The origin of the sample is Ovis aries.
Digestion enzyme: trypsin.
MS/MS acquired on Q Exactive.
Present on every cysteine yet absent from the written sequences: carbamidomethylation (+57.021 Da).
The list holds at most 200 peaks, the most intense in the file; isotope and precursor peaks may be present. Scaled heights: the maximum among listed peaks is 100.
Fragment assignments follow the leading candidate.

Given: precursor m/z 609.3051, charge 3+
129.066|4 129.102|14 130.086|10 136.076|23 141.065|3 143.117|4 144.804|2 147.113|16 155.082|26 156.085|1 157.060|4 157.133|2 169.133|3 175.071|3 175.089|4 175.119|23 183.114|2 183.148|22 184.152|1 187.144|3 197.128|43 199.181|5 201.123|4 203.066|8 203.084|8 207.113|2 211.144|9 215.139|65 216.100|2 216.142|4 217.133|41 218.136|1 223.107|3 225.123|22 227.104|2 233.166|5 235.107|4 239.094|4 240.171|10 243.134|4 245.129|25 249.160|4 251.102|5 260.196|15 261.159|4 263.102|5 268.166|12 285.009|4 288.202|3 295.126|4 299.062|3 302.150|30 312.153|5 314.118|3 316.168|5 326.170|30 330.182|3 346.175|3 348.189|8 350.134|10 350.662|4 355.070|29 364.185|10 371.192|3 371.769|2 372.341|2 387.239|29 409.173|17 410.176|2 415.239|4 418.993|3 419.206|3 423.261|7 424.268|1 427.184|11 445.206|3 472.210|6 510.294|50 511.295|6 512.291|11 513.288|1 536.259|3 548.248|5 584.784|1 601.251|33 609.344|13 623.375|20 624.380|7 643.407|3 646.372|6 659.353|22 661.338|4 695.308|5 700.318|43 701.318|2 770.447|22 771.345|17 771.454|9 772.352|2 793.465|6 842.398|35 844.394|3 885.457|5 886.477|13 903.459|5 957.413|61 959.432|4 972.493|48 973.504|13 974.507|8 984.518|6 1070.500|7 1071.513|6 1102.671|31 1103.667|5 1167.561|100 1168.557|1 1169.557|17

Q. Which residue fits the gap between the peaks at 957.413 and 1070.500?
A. Measured gap 113.087 versus residue mass 113.084: a match to leucine or isoleucine (L/I).

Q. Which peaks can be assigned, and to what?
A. 175.12 [y1], 472.21 [y3], 601.25 [y4], 700.32 [y5], 350.66 [y5^2], 771.35 [y6], 842.40 [y7], 957.41 [y8], 1070.50 [y9], 1167.56 [y10], 245.13 [b2], 302.15 [b3], 415.24 [b4], 512.29 [b5], 659.35 [b6], 984.52 [b9], 217.13 [a2], 387.24 [a4], 268.17 [int PGI], 326.17 [int PLD], 371.19 [int LDAA], 609.34 [int PGIPFP], 218.14 [a2 M+1], 701.32 [y5 M+1], 772.35 [y6 M+1], 1071.51 [y9 M+1], 1168.56 [y10 M+1]

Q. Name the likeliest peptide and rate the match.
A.
1. FPGIPFPLDAAVECHR [99%]
Probably co-isolated: ELSDFISYLK, charge 2, m/z 607.82; its peaks: 147.11 [y1], 243.13 [b2], 260.20 [y2], 423.26 [y3], 510.29 [y4], 623.38 [y5], 770.45 [y6]